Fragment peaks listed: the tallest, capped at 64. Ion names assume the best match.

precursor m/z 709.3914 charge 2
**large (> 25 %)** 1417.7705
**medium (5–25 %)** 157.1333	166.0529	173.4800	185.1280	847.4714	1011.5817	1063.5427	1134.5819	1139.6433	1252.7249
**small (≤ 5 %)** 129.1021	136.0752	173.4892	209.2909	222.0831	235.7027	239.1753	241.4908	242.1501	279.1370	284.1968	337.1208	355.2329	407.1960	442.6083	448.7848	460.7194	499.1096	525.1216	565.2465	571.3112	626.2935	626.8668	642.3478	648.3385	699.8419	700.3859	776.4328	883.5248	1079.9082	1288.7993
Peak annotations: y1 +M[+15.9949] at 166.0529, y2 +L at 279.1370, y3 +Q at 407.1960, y5 +IQ at 648.3385, y6 +K at 776.4328, y7 +A at 847.4714, y9 +SE at 1063.5427, y10 +A at 1134.5819, b2 +AL at 185.1280, b3 +V at 284.1968, b4 +A at 355.2329, b6 +SE at 571.3112, b7 +A at 642.3478, b9 +KI at 883.5248, b10 +Q at 1011.5817, b11 +Q at 1139.6433, b12 +L at 1252.7249, b12++ at 626.8668, a2 at 157.1333, prec-H2O++ at 700.3859, prec at 1417.7705, internal IQ at 242.1501
Best hit: ALVASEAKIQQLM[+15.9949] (99%)
PTMs: oxidation on M13
Chemical formula: C61H108N16O20S
Monoisotopic mass: 1416.7647 Da
Error: +2.5 ppm
Share of listed intensity explained: 84%
Taxon: Homo sapiens
Precursor neutral mass: 1416.768 Da

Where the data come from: The sample material stems from Homo sapiens. The sample: run type: fraction series; strain: SK-N-MC expressing HLA-A*02:01; material: cells; health: Ewing sarcoma; treatment: untreated; extract: HLA class I peptides (bb7.2 immunoprecipitation); fraction: 4. No digest: the peptides were measured without adding a protease. The instrument used was Orbitrap Fusion.